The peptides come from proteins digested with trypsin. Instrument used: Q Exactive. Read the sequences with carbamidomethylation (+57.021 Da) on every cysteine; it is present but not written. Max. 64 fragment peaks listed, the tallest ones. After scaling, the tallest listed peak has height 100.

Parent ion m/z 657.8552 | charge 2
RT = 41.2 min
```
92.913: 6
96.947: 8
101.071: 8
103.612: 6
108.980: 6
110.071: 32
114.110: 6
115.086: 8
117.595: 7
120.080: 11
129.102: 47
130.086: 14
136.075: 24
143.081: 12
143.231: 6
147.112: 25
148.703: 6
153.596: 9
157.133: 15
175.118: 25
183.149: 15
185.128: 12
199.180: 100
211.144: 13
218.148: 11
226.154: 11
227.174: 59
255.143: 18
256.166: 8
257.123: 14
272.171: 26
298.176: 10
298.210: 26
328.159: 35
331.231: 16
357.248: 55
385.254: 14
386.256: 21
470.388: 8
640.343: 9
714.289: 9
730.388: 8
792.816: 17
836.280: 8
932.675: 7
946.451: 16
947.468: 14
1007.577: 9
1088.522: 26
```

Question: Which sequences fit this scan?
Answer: ILAASEGCGVPIK (99%)

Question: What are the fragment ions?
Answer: 129.102 [y1-H2O], 130.086 [y1-NH3], 147.112 [y1], 199.180 [a2], 227.174 [b2], 256.166 [internal-LAA], 298.210 [b3], 357.248 [y3], 730.388 [y7], 946.451 [y9], 1088.522 [y11]